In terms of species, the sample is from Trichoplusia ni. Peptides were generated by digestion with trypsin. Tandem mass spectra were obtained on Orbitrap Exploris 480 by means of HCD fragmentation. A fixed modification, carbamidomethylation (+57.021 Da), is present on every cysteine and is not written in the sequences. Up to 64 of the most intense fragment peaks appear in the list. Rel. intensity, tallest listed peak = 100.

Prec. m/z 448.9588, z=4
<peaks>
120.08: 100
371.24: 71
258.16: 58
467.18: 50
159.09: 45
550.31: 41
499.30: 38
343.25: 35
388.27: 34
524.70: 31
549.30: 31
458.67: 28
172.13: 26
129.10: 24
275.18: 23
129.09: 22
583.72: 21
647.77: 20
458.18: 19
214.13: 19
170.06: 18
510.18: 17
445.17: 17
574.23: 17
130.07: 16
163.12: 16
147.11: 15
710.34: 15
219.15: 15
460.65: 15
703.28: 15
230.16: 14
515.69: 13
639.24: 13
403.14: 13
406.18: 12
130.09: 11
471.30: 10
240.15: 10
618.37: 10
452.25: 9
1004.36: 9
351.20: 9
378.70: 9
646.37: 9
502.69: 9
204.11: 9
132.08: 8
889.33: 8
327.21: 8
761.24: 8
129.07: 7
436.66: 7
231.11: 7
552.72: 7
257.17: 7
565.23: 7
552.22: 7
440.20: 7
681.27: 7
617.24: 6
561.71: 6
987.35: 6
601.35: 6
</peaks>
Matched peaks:
m/z 147.11: y1+ +K
m/z 351.20: y3+ +GF
m/z 452.25: y4+ +T
m/z 549.30: y5+ +P
m/z 524.70: y8++ +D(ca)WC
m/z 574.23: y9++ +V
m/z 647.77: y10++ +F
m/z 258.16: b2+ +RT
m/z 371.24: b3+ +I
m/z 499.30: b4+ +Q
m/z 646.37: b5+ +F
m/z 129.10: y1-H2O+
m/z 130.09: y1-NH3+
m/z 515.69: y8-H2O++
m/z 565.23: y9-H2O++
m/z 703.28: y11-NH3++
m/z 240.15: b2-H2O+
m/z 230.16: a2+
m/z 343.25: a3+
m/z 471.30: a4+
m/z 618.37: a5+
m/z 120.08: immonium F
m/z 159.09: immonium W
First choice: RTIQFVDWCPTGFK + a calcium ion in place of two protons (+37.947 Da) (site open)
Probability: 90%
Neutral mass: 1791.806 Da